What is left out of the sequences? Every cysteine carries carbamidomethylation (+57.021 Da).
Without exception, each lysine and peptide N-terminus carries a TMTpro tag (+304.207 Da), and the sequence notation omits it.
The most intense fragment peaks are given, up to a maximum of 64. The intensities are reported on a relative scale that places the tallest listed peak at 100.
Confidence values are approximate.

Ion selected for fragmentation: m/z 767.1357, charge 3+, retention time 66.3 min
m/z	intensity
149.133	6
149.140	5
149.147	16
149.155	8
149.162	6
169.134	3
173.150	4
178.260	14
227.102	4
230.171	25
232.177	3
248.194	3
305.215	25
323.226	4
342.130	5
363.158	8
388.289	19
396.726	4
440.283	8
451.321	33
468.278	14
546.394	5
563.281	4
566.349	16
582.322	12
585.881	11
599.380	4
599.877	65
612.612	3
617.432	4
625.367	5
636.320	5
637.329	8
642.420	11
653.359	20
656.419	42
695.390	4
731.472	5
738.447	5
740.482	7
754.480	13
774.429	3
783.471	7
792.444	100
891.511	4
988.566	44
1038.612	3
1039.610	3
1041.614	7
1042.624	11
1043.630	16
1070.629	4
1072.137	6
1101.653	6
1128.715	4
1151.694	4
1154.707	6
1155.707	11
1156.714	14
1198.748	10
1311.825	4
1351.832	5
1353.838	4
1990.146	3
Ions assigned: 451.32 = y1 +K, 566.35 = y2 +D, 695.39 = y3 +E, 792.44 = y4 +P, 396.73 = y4²⁺, 891.51 = y5 +V, 988.57 = y6 +P, 1101.65 = y7 +I, 468.28 = b1 +Y, 582.32 = b2 +N, 653.36 = b3 +A, 1198.75 = b5 +LK, 599.88 = b5²⁺, 1311.83 = b6 +I, 656.42 = b6²⁺, 754.48 = b8²⁺ +PV, 774.43 = y4-H2O, 440.28 = a1, 625.37 = a3, 227.10 = internal PE, 342.13 = internal PED, 546.39 = internal LK, 617.43 = internal ALK, 731.47 = internal NALK, 305.22 = intact tag
Assignment: YNALKIPVPEDK
How sure: 99%
Formula: C88[13C]21H178N18[15N]6O28
Calculated monoisotopic mass: 2298.3769 Da
Mass error: +3.6 ppm
Species: Mus musculus
Neutral mass: 2298.385 Da
Order not fixed by the main ion series: L4-K5

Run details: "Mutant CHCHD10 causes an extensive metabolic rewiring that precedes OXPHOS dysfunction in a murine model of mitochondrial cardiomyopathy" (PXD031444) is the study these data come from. Sample origin: Mus musculus. Experimental condition: material: heart. Digestion of the proteins employed trypsin. Data were collected with HCD fragmentation on Orbitrap Fusion Lumos.